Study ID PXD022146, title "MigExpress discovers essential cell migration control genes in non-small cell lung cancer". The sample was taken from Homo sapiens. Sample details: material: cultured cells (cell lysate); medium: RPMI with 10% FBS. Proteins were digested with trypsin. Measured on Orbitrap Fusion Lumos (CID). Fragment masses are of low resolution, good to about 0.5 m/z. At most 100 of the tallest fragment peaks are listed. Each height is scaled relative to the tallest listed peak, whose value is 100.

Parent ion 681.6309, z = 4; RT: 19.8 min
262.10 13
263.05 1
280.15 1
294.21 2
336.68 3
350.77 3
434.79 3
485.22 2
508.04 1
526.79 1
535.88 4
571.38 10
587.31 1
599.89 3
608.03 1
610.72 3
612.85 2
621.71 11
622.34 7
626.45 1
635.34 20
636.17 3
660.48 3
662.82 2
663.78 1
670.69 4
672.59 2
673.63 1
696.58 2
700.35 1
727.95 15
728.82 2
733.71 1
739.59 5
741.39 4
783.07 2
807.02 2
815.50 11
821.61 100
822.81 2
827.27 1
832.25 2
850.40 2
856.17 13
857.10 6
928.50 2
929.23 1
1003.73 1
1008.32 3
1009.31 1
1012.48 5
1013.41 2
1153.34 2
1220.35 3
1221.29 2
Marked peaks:
ion	m/z
y2	262.10
y9 2+	635.34
y11 2+	741.39
y15 2+	928.50
y17 2+	1012.48
b2 2+	350.77
b4 2+	434.79
b6 2+	535.88
b7 2+	571.38
b8 2+	621.71
b9 2+	670.69
b10 2+	727.95
b17 3+	821.61
a2	672.59
Putative peptide: (tmt)-K(tmt)LPATTATPDSSK(tmt)TEMDSR
Reliability: 0.99
Competing matches: n/a
Modified residues: a TMT 6/10/11-plex tag on the N-terminus, a TMT 6/10/11-plex tag on K1 and a TMT 6/10/11-plex tag on K13
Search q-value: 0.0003
Precursor neutral mass: 2722.494 Da